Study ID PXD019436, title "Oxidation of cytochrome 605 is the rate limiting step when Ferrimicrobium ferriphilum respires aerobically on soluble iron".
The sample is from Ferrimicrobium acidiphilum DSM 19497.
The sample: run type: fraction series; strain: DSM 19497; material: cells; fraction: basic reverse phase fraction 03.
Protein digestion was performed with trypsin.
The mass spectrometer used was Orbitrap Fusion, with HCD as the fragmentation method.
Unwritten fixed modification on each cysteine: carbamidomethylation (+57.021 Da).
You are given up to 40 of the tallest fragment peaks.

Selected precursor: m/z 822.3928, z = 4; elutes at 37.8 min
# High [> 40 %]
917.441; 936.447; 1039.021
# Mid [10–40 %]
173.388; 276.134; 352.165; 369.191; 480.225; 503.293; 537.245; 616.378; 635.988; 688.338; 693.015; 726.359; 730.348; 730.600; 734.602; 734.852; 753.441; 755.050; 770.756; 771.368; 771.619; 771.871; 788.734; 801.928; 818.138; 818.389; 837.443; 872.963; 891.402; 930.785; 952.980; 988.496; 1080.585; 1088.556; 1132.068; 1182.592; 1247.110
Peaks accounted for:
- 503.293: y5
- 616.378: y6 +L
- 753.441: y7 +H
- 1080.585: y11
- 801.928: y16^2+
- 837.443: y17^2+ +A
- 872.963: y18^2+ +A
- 952.980: y19^2+ +C
- 988.496: y20^2+ +A
- 1039.021: y21^2+ +T
- 693.015: y21^3+
- 1088.556: y22^2+ +V
- 1132.068: y23^2+ +S
- 755.050: y23^3+
- 1182.592: y24^2+ +T
- 788.734: y24^3+
- 1247.110: y25^2+ +E
- 917.441: y27^3+ +PC
- 936.447: y28^3+ +G
- 734.602: y29^4+ +Q
- 771.368: y30^4+ +F
- 352.165: b3 +FGF
- 480.225: b4 +Q
- 537.245: b5 +G
- 818.138: p-NH3^4+
- 276.134: internal FQ
- 734.852: y29^4+ 13C
- 771.619: y30^4+ 13C
- 771.871: y30^4+ 13C2
- 818.389: p-NH3^4+ 13C
Putative peptide: FGFQGPCETSVTACAASNHAIANAAHLVATGR (0.99)
Chemical formula: C139H216N44O45S2; Calculated monoisotopic mass: 3285.5408 Da; Intensity explained: 83%; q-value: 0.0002; Protein: 3-oxoacyl-[acyl-carrier-protein] synthase 2 (fabF2, A0A0D8FRM2); Position in protein: 144-175; Measured neutral mass: 3285.542 Da; Order not shown by the fragments: F1-G2, P6-C7, S17-I21, A22-A25, V28-R32